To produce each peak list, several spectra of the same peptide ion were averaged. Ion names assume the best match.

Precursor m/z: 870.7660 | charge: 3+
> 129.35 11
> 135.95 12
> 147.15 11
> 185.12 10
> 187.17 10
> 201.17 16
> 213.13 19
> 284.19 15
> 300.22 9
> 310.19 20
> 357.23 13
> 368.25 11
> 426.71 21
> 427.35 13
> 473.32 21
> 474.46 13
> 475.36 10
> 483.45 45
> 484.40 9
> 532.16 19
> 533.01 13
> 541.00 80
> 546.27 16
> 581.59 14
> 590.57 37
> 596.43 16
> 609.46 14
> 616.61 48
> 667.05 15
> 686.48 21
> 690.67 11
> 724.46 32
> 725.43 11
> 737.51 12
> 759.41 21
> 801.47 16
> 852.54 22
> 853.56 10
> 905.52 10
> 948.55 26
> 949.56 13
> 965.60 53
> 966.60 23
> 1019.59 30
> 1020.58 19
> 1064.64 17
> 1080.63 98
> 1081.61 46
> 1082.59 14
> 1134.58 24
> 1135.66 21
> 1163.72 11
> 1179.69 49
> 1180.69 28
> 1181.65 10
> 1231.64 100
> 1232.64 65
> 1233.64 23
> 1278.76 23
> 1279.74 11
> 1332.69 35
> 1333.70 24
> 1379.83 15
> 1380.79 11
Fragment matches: y1 (147.15); a2 (185.12); b2 (213.13); y2 or b3-NH3 (310.19); b7²⁺ (426.71); y3 (473.32); b8²⁺ or b4 (483.45); b9²⁺ (541.00); b10²⁺ (590.57); b5 (596.43); y10²⁺ (616.61); y11²⁺ (667.05); y5 (686.48); b12²⁺ (690.67); b6 (724.46); b6 isotope (725.43); y6 (801.47); b7 (852.54); b7 isotope (853.56); b16²⁺ (905.52); y7 (948.55); y7 isotope (949.56); b8 (965.60); b8 isotope (966.60); y8 (1019.59); y8 isotope (1020.58); y18²⁺ (1064.64); b9 (1080.63); b9 isotope (1081.61); y9 (1134.58); y9 isotope (1135.66); b10 (1179.69); b10 isotope (1180.69); y10 (1231.64); b11 (1278.76); b11 isotope (1279.74); y11 (1332.69); y11 isotope (1333.70); b12 (1379.83); b12 isotope (1380.79)
Interpretation: DPNRLQQLDVVTPDAFDNVYYK
Certainty: 99%
Modifications: none
Formula: C117H176N30O38
Matched intensity: 75%
Bond coverage: 17 of 21
Order not fixed by the main ion series: D1-P2, N3-R4, N18-V19

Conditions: Sample species: Zea mays. The fragmentation method was HCD. Fragment m/z values are accurate only to about 0.5.